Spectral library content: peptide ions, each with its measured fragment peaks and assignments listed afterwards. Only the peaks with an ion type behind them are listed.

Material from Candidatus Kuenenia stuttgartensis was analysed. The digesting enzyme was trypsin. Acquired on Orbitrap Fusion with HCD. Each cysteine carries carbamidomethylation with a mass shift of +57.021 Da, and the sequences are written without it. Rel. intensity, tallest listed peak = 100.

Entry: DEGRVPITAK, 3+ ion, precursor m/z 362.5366
129.103 : 84 y1-H2O; 130.087 : 62 y1-NH3; 147.114 : 95 y1;
200.141 : 15 y2-H2O; 201.124 : 9 y2-NH3; 217.083 : 100 a2;
218.151 : 44 y2; 229.604 : 10 b4²⁺; 245.078 : 17 b2;
265.172 : 9 y5²⁺; 312.193 : 13 int(PIT); 313.200 : 26 int(GRV);
319.199 : 61 y3; 325.164 : 10 int(EGR-H2O); 343.174 : 10 int(EGR);
421.268 : 19 y8²⁺; 432.284 : 20 y4; 458.202 : 47 b4;
529.276 : 21 a5; 529.337 : 17 y5; 557.271 : 25 b5
Assignment confidence: 99%